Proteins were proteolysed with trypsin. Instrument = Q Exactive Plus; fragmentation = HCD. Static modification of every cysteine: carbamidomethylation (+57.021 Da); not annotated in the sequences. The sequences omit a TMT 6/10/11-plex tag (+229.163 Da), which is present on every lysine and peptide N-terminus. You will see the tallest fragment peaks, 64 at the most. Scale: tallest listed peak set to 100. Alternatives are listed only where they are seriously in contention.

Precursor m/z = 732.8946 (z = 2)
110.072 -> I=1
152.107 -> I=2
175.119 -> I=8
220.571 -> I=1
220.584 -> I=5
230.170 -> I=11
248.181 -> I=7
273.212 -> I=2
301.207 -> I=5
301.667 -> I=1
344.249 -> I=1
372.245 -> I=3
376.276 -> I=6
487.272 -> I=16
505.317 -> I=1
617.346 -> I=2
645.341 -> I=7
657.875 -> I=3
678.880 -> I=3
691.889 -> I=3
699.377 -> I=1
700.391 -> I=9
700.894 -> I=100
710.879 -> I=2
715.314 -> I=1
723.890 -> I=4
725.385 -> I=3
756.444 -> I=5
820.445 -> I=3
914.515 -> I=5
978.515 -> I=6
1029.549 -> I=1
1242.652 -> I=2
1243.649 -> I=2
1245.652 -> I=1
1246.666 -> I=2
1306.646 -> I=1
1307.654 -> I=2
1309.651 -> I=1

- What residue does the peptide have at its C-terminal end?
  Lysine, symbol K.

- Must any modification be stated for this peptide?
  Yes, oxidation on M8.

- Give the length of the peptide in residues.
  10 residues long.

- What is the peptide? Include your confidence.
  AADGTPAM[+15.9949]EK
Probability: 99%

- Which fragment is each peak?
  230.170 [tag ion], 273.212 [a1], 301.207 [b1], 344.249 [a2], 372.245 [b2], 376.276 [y1], 487.272 [b3], 505.317 [y2], 617.346 [a5], 645.341 [b5], 700.894 [p-CH4SO 2+], 723.890 [p-H2O 2+], 756.444 [y5-CH4SO], 820.445 [y5], 914.515 [y7-CH4SO], 978.515 [y7], 1029.549 [y8-CH4SO]

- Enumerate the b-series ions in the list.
  b1, b2, b3 and b5.

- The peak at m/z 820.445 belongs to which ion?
  The peak at m/z 820.445 belongs to y5, i.e. the last 5 residues (PAMEK), charge 1+.